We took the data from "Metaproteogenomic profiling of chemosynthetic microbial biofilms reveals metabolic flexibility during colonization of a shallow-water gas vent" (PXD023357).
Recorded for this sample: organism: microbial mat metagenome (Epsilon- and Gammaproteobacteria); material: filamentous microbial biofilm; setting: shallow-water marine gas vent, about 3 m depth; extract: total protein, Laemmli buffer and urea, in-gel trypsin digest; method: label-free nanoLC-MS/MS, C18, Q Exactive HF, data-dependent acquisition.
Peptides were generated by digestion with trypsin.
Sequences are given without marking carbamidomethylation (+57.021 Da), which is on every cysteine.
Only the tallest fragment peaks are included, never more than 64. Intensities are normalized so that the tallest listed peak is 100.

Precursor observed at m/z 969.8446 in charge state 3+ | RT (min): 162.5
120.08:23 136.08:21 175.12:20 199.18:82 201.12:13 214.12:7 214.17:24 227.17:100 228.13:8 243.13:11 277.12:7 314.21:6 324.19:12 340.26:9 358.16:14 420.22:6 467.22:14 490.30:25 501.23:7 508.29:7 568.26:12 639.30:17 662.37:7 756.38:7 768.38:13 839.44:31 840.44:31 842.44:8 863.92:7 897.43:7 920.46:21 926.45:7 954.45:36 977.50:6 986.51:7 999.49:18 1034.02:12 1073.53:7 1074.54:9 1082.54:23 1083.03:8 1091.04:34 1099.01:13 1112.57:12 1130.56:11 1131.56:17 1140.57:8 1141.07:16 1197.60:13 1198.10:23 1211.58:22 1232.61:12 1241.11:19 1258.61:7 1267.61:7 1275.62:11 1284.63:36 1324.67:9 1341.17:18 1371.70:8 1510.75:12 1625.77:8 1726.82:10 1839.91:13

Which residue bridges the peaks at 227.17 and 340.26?
The interval measures 113.09 and matches leucine or isoleucine (L/I), residue mass 113.08.

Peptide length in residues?
Residues: 25.

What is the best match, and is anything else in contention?
* ILISSNVNNILTDWIEKGEYDLTTR (0.99)

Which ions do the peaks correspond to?
136.08: imm(Y)
175.12: y1+
199.18: a2+
201.12: internal IS
214.12: internal NV
227.17: b2+
228.13: internal NI
243.13: internal IE
314.21: internal LIS
340.26: b3+
490.30: y4+
768.38: y6+
863.92: y14++
897.43: y7+
920.46: y15++
954.45: y8+
1034.02: y17++
1082.54: y9+
1091.04: y18++
1131.56: y19-H2O++
1140.57: y19++
1141.07: y19++ isotope
1197.60: y20++
1198.10: y20++ isotope
1211.58: y10+
1232.61: y21-NH3++
1241.11: y21++
1275.62: y22-H2O++
1284.63: y22++
1324.67: y11+
1341.17: y23++
1510.75: y12+
1625.77: y13+
1726.82: y14+
1839.91: y15+

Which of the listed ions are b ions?
b2 and b3.

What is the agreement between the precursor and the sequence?
The expected m/z is 969.8415, making the error +3.2 ppm.